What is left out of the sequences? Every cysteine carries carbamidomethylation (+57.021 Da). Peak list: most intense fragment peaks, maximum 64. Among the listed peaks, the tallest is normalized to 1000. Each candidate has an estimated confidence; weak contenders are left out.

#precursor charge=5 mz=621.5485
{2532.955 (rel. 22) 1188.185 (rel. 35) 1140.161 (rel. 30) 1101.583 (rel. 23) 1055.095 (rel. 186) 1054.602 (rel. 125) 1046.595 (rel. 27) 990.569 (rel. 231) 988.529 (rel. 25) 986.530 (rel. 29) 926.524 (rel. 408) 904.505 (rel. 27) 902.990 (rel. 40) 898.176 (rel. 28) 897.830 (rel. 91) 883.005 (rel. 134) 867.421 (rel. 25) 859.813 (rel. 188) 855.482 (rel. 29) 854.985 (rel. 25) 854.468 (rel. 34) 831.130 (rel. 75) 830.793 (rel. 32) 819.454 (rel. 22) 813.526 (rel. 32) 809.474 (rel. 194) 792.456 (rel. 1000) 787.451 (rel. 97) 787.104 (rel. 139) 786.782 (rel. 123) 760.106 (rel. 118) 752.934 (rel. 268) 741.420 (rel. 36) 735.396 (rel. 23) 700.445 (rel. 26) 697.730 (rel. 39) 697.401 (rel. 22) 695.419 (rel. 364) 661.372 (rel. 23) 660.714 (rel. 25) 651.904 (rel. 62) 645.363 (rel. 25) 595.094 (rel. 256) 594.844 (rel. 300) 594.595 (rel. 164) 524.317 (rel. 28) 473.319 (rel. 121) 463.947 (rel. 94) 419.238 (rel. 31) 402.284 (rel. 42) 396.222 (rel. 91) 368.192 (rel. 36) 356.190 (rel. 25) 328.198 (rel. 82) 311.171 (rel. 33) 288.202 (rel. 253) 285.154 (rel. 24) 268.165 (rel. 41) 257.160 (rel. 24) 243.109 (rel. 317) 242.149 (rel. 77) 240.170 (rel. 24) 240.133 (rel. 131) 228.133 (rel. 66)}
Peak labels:
402.284	y3+ +KVR
473.319	y4+ +A
700.445	y7+ +GAV
813.526	y8+ +L
651.904	y12++
695.419	y13++ +S
463.947	y13+++
752.934	y14++ +D
809.474	y15++ +L
883.005	y16++ +F
926.524	y17++ +S
990.569	y18++ +K
660.714	y18+++
1054.602	y19++ +Q
760.106	y21+++ +GL
1188.185	y22++ +P
792.456	y22+++
830.793	y23+++ +D
859.813	y24+++ +S
242.149	b3+ +AVA
257.160	y2-NH3+
228.133	internal-NI
243.109	internal-AGN
268.165	internal-PGL
285.154	internal-GNI
356.190	internal-AGNI
396.222	internal-PGLQ
524.317	internal-PGLQK
831.130	y23+++ iso1
1055.095	y19++ iso1
Possible sequences:
1. AVAGNISDPGLQKSFLDSGYRILGAVAKVR via the M+1 peak [85%]
Modifications: none; Molecular formula: C138H228N40O41; Calculated monoisotopic mass: 3101.6986 Da; Share of listed intensity explained: 66%; Backbone bonds with an ion: 17 of 29; Protein: Vinculin (VCL, P18206); Residues: 803-832; Observed mass: 3102.706 Da (M+1 peak)

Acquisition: Species: Homo sapiens. Conditions of this sample: clinical group: rheumatoid arthritis; material: CD14+ monocytes; method: LC-MS/MS Q Exactive. Digestion of the proteins employed trypsin. The fragmentation method was HCD.